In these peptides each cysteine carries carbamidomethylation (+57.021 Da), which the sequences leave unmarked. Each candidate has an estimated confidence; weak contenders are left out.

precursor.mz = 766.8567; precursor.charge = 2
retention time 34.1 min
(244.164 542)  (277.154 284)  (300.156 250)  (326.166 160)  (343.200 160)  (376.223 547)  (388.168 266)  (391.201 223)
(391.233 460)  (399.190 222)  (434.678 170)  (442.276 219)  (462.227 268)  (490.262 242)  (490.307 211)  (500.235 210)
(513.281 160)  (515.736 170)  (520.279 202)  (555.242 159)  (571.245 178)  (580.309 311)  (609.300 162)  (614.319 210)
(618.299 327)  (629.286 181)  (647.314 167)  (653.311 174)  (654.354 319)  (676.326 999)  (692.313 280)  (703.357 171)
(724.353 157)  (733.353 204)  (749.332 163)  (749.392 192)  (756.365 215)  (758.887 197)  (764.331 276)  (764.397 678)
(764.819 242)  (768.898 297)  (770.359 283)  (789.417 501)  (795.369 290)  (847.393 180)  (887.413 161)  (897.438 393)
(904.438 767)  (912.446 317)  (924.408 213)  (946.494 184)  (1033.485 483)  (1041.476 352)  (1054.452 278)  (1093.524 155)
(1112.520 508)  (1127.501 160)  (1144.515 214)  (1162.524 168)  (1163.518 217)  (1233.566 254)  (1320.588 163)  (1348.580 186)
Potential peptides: {"IADAEEN[Deamidated]LGESEVR": 0.99}
Chemical formula: C62H101N17O28 | Theoretical neutral mass: 1531.7002 Da | Error: -0.9 ppm | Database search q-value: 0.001 | Protein's organism: Arabidopsis thaliana | Neutral mass: 1531.699 Da | Order not fixed by the main ion series: I1-A2, G9-E10, S11-R14
Peak assignments:
490.262	y4
676.326	y6
789.417	y7
904.438	y8
1033.485	y9
1162.524	y10
1233.566	y11
1348.580	y12
300.156	b3
500.235	b5
629.286	b6
887.413	y8-NH3
1144.515	y10-H2O
1163.518	y10 iso1

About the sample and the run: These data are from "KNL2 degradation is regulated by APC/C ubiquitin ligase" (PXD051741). Origin (species): Arabidopsis thaliana. Sample conditions: extract: IgG bead affinity purification, in-gel tryptic digest. Digestion of the proteins employed trypsin. Note that the instrument was maXis.